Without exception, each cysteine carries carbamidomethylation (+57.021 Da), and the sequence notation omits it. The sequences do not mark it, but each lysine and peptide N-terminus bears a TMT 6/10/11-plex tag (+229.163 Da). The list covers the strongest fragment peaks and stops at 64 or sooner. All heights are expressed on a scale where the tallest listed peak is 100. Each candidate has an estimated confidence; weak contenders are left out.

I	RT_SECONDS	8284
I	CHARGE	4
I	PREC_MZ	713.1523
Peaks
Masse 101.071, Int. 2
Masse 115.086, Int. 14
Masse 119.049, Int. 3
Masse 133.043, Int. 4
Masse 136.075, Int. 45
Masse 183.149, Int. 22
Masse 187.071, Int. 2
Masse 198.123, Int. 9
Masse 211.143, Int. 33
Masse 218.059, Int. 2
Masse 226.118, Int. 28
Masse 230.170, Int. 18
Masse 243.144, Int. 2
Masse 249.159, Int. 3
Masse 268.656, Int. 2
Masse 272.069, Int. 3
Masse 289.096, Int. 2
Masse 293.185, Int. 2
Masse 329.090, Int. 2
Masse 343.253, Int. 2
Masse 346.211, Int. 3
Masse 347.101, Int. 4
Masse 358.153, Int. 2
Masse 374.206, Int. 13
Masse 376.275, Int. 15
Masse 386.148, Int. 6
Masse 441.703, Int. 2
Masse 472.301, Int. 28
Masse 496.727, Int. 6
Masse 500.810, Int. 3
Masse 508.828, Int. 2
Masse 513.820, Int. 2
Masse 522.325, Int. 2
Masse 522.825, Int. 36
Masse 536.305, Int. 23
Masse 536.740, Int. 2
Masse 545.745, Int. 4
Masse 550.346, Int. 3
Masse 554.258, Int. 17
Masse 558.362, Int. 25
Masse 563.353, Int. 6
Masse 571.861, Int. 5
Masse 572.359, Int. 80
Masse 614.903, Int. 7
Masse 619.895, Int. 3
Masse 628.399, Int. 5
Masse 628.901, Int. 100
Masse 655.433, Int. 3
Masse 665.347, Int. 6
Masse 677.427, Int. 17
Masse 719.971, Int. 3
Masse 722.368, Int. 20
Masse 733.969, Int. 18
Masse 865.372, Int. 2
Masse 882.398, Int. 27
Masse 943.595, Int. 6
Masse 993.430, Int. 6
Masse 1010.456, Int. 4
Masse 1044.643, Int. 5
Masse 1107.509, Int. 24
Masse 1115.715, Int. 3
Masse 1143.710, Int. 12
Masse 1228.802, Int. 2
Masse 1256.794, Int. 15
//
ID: LKAGDTVIPLYIPQCGECK
How sure: confident
Other candidates: none
Mods: only the fixed ones | Molecular formula: C119[13C]12H216N27[15N]3O35S2 | Calculated monoisotopic mass: 2848.5799 Da | Bond coverage: 14 of 18 | Protein match: Alcohol dehydrogenase class-3 (Adh5, P28474) | Position in protein: 83-101 | Organism: Mus musculus | Order not fixed by the main ion series: K2-D5, Y11-I12
Assignments: 101.071 Imm-Q | 133.043 Imm-C(cam) | 136.075 Imm-Y | 183.149 internal IP-CO | 187.071 internal GE | 198.123 internal PQ-CO | 211.143 internal IP | 218.059 internal CG | 226.118 internal PQ | 230.170 intact tag | 268.656 y2^2+ | 289.096 internal QC | 329.090 internal CGE-H2O | 343.253 b1 | 347.101 internal CGE | 374.206 internal PLY | 376.275 y1 | 386.148 internal PQC | 441.703 y5^2+ | 472.301 b5^2+ | 496.727 y6-H2O^2+ | 513.820 b6-H2O^2+ | 522.825 b6^2+ | 536.305 y2 | 545.745 y7-NH3^2+ | 554.258 y7^2+ | 563.353 b7-H2O^2+ | 572.359 b7^2+ | 619.895 b8-H2O^2+ | 628.901 b8^2+ | 665.347 y3 | 677.427 b9^2+ | 722.368 y4 | 733.969 b10^2+ | 865.372 y5-NH3 | 882.398 y5 | 943.595 b5 | 993.430 y6-NH3 | 1010.456 y6 | 1044.643 b6 | 1107.509 y7 | 1115.715 a7 | 1143.710 b7 | 1228.802 a8 | 1256.794 b8

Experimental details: Species of origin: Mus musculus. Conditions of this sample: material: primary lung fibroblasts; tmt channels: control, hypoosmotic, hyperosmotic, low temperature, high temperature (duplicates) mixed in one run. Digestion enzyme: trypsin. Acquired on Q Exactive with HCD.